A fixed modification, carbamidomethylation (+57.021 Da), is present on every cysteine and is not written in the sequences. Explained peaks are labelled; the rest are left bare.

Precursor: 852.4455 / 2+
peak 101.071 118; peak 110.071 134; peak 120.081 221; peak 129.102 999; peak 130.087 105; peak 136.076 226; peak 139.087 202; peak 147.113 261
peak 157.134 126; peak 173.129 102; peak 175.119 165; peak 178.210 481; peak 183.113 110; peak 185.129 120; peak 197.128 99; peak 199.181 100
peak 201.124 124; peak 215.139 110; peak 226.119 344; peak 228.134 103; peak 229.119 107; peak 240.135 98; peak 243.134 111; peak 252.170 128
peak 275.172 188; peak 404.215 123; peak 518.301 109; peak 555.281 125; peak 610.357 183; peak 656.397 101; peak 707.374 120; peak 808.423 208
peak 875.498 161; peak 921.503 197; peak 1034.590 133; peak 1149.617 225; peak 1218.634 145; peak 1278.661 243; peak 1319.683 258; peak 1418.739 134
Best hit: no reliable match

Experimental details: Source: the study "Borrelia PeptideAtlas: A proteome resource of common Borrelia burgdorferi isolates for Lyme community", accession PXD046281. Material from Borreliella burgdorferi was analysed. Sample conditions: run type: fraction series; strain: B31-5A4; extract: total proteome, high pH reversed-phase fractionation; fraction: fraction 9.